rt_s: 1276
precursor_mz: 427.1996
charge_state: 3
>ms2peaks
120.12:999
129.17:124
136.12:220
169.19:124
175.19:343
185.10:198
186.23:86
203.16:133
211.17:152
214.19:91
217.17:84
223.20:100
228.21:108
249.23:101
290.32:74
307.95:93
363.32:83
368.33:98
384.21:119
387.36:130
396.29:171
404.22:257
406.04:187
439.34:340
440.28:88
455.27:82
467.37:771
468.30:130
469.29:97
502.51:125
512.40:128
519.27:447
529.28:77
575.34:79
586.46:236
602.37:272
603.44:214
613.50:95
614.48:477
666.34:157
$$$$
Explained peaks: 175.19: y1, 290.32: y2, 404.22: y3, 519.27: y4, 666.34: y5, 228.21: b2, 396.29: b4, 467.37: b5, 614.48: b6, 307.95: b6++, 211.17: b2-NH3, 368.33: a4, 120.12: F immonium, 468.30: b5 isotope
Top hit: ARPAAFM[Oxidation]DNDR, high, 99%
Mods: oxidation on M7
Molecular formula: C52H82N18O18S
Calculated monoisotopic mass: 1278.5775 Da
Precursor error: -0.4 ppm
Share of listed intensity explained: 54%
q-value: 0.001
Precursor neutral mass: 1278.577 Da

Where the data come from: Proteins were subjected to digestion with trypsin. Precursors were fragmented using HCD. Low-resolution MS/MS; allow 0.5 m/z on fragment masses.